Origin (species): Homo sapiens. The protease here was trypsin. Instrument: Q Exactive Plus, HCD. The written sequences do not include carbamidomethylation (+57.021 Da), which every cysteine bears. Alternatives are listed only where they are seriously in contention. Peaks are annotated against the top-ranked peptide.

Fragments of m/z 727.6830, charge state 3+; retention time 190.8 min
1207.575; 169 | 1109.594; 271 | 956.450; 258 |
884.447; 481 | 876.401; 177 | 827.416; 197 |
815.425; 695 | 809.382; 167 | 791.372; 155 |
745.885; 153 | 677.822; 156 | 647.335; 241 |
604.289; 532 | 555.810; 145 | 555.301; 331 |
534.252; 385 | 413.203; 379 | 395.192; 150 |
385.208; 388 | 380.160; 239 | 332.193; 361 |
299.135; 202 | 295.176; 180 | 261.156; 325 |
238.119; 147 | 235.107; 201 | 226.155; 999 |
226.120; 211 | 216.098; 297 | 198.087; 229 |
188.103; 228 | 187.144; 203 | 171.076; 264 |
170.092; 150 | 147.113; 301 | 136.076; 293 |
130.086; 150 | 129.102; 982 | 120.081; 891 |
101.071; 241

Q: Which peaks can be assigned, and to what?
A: a_1 101.071; imm. F 120.081; y_1-18 129.102; y_1-17 130.086; imm. Y 136.076; y_1 147.113; a_2 188.103; b_2-18 198.087; b_2 216.098; int. PK 226.155; int. SF 235.107; y_2 261.156; b_3-18 299.135; y_3 332.193; b_4-17 413.203; y_5 534.252; y_11-98^2 555.301; y_11^2 604.289; y_6 647.335; y_12^2 677.822; y_14-98^2 745.885; b_7-18 809.382; y_8 815.425; y_15-98^2 827.416; y_15^2 876.401; y_9-98 884.447; b_8-18 956.450; y_11-98 1109.594; y_11 1207.575

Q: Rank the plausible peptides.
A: QSTLYSFFPKS(ph)PALSDANK
Estimated confidence: confident
Other candidates: nothing close

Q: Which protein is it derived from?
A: DNA mismatch repair protein Msh6 (MSH6, P52701), residues 4 to 22.

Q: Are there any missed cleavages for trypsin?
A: 1 found, after K10.